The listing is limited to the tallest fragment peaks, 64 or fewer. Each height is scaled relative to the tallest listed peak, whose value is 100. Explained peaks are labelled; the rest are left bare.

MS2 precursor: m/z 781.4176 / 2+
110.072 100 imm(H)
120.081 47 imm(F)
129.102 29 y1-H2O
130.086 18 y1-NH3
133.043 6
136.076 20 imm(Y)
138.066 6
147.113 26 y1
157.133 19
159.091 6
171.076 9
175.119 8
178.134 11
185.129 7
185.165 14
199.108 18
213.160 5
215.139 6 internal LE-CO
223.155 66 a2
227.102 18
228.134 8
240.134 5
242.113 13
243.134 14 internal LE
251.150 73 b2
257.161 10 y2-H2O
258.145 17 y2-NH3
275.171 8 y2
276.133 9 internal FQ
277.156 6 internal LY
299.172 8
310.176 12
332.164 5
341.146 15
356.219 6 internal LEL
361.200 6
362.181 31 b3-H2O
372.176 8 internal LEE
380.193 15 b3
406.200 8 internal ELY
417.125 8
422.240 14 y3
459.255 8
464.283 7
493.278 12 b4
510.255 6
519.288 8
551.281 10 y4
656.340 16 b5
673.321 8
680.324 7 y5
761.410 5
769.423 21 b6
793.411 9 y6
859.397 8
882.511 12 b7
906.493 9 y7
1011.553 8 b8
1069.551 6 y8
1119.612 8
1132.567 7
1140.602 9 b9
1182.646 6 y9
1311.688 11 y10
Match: HLELYLLEEFQK
Certainty: 99%
Modified residues: none
Precursor mass error: +1.2 ppm
Explained intensity: 71%
Cleavages seen: 10 of 11
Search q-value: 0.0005
Precursor neutral mass: 1560.821 Da
Stretches of unproven order: H1-L2

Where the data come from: Species listed for the study: Spodoptera frugiperda and Trichoplusia ni. Experimental condition: strain: Sf21; material: cells; extract: tryptic peptides, high pH reversed-phase prefractionated; method: MaxQuant Andromeda peak list, HCD FTMS. The digesting enzyme was trypsin. Fragment peaks have been charge-reduced to 1+ wherever their charge could be determined.